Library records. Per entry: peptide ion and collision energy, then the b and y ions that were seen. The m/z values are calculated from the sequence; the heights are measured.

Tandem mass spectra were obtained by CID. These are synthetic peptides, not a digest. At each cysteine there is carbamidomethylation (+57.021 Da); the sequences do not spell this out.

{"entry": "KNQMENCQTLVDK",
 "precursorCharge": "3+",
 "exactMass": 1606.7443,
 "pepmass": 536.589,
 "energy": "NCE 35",
 "m_z": [186.11,243.15,262.14,288.17,316.15,352.20,361.21,371.20,373.17,432.22,453.18,474.29,489.24,502.24,517.21,553.76,567.74,575.34,619.28,624.28,631.29,673.81,683.31,703.40,731.33,740.33,745.33,863.43,905.36,977.47,1033.42],
 "intensity": [10,90,529,40,20,100,450,230,170,490,839,440,250,240,999,90,190,959,440,410,310,589,110,799,410,90,290,110,50,30,20],
 "ann": ["b3 2+","b2","y2","y5 2+","b5 2+","y6 2+","y3","b3","b6 2+","y7 2+","b7 2+","y4","y8 2+","b4","b8 2+","y9 2+","b9 2+","y5","y10 2+","b10 2+","b5","b11 2+","y11 2+","y6","b12 2+","y12 2+","b6","y7","b7","y8","b8"]}

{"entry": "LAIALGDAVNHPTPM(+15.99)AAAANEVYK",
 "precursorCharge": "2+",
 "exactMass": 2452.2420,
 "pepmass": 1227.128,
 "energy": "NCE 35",
 "m_z": [409.24,539.36,652.33,685.88,723.37,725.42,758.37,794.40,794.91,815.39,824.49,830.43,865.44,900.44,901.47,936.48,938.53,958.49,986.47,1023.01,1043.01,1072.54,1075.59,1078.53,1135.07,1154.08,1170.59,1172.64,1180.57,1273.69,1378.67,1515.73,1517.78,1629.77,1659.85,1728.84,1730.89,1799.87,1801.93],
 "intensity": [125,62,125,62,187,125,62,187,187,62,62,62,125,375,125,125,125,125,125,187,62,125,999,250,187,125,250,187,312,250,812,250,62,250,250,125,187,62,187],
 "ann": ["y3","b6","y5","b14 2+","y6","b8","y14 2+","y7","b16 2+","y15 2+","b9","b17 2+","y8","y17 2+","b19 2+","y9","b10","b20 2+","y19 2+","b21 2+","y20 2+","b22 2+","b11","y21 2+","y22 2+","b23 2+","y23 2+","b12","y11","b13","y13","y14","b15","y15","b17","y16","b18","y17","b19"]}

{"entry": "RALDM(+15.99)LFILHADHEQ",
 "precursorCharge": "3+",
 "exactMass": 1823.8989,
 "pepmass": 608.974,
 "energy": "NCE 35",
 "m_z": [276.12,302.15,341.23,358.69,368.65,413.18,425.20,432.23,456.26,481.74,488.77,528.20,545.31,555.27,599.24,603.29,613.84,649.36,685.33,706.87,716.38,736.30,775.40,799.39,834.91,839.92,849.38,863.44,962.47,976.53,1089.61,1109.54,1226.67,1412.74],
 "intensity": [40,20,10,40,180,100,170,170,260,90,90,120,80,70,310,150,50,150,100,350,340,569,699,80,20,999,450,310,150,270,220,40,10,20],
 "ann": ["y2","b5 2+","b3","b6 2+","y6 2+","y3","y7 2+","b7 2+","b4","y8 2+","b8 2+","y4","b9 2+","y9 2+","y5","b5","b10 2+","b11 2+","y11 2+","b12 2+","b6","y6","b13 2+","y13 2+","y14 2+","b14 2+","y7","b7","y8","b8","b9","y9","b10","b12"]}

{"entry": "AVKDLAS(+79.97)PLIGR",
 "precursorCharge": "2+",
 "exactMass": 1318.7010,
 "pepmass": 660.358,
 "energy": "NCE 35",
 "m_z": [232.14,299.21,345.22,383.18,397.20,414.23,431.71,453.74,458.31,488.25,511.26,527.32,544.79,555.36,573.30,575.30,598.36,624.84,722.36,765.35,793.40,906.48,975.49,1021.51,1088.58,1145.60,1149.60],
 "intensity": [250,60,140,40,90,330,230,30,60,60,40,599,40,999,50,719,390,120,260,40,210,150,50,280,180,30,40],
 "ann": ["y2","b3","y3","b7 2+","y7 2+","b4","b8 2+","y8 2+","y4","b9 2+","y9 2+","b5","b10 2+","y5","b11 2+","y10 2+","b6","y11 2+","y6","b7","y7","y8","b9","y9","b10","b11","y10"]}

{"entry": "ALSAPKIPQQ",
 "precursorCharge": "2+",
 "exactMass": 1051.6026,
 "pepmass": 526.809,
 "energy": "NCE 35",
 "m_z": [185.13,272.16,275.14,307.19,341.22,343.20,355.71,372.19,391.23,434.75,440.25,453.77,485.27,491.29,613.37,681.43,710.42,778.48,781.46,868.49,906.54],
 "intensity": [90,50,10,20,40,150,170,599,20,160,30,50,30,40,20,729,999,30,70,290,350],
 "ann": ["b2","b3","y2","y5 2+","b7 2+","b4","y6 2+","y3","y7 2+","y8 2+","b5","b9 2+","y4","y9 2+","y5","b7","y6","b8","y7","y8","b9"]}

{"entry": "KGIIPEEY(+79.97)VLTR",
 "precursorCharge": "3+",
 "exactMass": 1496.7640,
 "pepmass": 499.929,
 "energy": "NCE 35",
 "m_z": [175.12,186.12,195.13,244.66,255.18,276.17,299.21,319.70,366.18,384.22,389.25,412.29,430.70,488.32,495.22,505.73,509.34,543.75,555.27,600.29,611.81,638.39,656.83,662.33,685.34,731.35,767.43,860.39,1010.46,1109.53],
 "intensity": [110,10,20,190,60,460,60,80,70,230,609,999,350,879,40,50,30,609,569,100,310,210,50,180,60,260,110,90,140,90],
 "ann": ["y1","b2","y3 2+","y4 2+","b5 2+","y2","b3","b6 2+","y5 2+","b7 2+","y3","b4","y6 2+","y4","y7 2+","b8 2+","b5","y8 2+","b9 2+","y9 2+","b10 2+","b6","y10 2+","b11 2+","y11 2+","y5","b7","y6","b8","b9"]}